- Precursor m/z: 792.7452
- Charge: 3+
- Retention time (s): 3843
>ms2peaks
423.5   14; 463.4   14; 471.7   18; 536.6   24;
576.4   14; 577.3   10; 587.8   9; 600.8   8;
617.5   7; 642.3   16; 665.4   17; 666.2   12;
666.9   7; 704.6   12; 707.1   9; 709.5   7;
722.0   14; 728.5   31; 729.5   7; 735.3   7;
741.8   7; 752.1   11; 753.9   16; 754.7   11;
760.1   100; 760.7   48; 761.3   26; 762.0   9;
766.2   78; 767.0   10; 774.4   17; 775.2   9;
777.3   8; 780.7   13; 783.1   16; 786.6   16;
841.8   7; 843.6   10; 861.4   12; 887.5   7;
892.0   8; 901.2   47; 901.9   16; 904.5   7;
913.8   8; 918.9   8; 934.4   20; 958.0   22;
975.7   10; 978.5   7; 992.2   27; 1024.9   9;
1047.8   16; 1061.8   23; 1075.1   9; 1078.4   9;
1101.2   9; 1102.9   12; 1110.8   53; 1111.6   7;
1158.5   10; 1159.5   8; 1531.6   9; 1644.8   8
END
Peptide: [TMT6plex]-EK[TMT6plex]EPEEELY[Phospho]DLSK[TMT6plex]
Reliability: very strong, 99%
Modified residues: a TMT 6/10/11-plex tag on the N-terminus, a TMT 6/10/11-plex tag on K2, phosphorylation on Y9 and a TMT 6/10/11-plex tag on K13
Precursor mass error: +0.8 ppm
Matched intensity: 32%
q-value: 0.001
Protein: Fermitin family homolog 3 (FERMT3, Q86UX7)
Position in protein: 154-166
Neutral mass: 2375.214 Da
Stretches of unproven order: E1-E3, S12-K13
What each peak is: [(463.4, "y2+"), (576.4, "y3+"), (934.4, "y5+"), (1047.8, "y6+"), (1531.6, "y10+"), (766.2, "y10++"), (423.5, "b3++"), (471.7, "b4++"), (536.6, "b5++"), (600.8, "b6++"), (665.4, "b7++"), (722.0, "b8++"), (843.6, "b9++"), (901.2, "b10++"), (892.0, "b10-H2O++"), (992.2, "b12-H2O++")]

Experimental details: In terms of species, the sample is from Homo sapiens. Sample details: material: washed platelets; clinical group: healthy; extract: phosphotyrosine immunoaffinity enriched peptides. Proteins were subjected to digestion with trypsin. Fragment spectra were generated by CID and measured on Orbitrap Fusion ETD. MS2 resolution: low (0.5 m/z tolerance).